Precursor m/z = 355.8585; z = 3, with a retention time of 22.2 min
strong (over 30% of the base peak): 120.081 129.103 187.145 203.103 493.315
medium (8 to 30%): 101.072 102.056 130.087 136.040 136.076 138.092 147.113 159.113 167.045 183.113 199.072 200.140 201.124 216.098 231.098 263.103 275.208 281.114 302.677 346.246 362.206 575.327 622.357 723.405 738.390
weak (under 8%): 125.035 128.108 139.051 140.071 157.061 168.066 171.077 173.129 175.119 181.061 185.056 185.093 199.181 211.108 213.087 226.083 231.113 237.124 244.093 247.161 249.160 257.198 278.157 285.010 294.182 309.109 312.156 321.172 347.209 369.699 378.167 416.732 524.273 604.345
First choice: NEVTEFAKK - secure, 99%
Precursor error: +3.2 ppm
Bond coverage: 7 of 8
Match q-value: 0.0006
Protein match: Albumin (ALB, P35747)
Protein positions: 68-76
Species: Equus caballus
Neutral mass: 1064.554 Da
Residues whose order the peaks leave open: N1-E2
Identified fragments:
imm. E: 102.056
imm. F: 120.081
y1-H2O: 129.103
y1-NH3: 130.087
y1: 147.113
a2: 216.098
b2-H2O: 226.083
b2: 244.093
y4^2: 247.161
y2-H2O: 257.198
y2: 275.208
y5-H2O^2: 302.677
y3: 346.246
int FAK: 347.209
y6^2: 362.206
int TEF: 378.167
y4: 493.315
y5-H2O: 604.345
y5: 622.357
y6: 723.405

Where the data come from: The sample was sourced from Equus caballus. Recorded for this sample: material: synovial fluid; extract: native (no depletion). Enzyme: trypsin. Instrument: Q Exactive.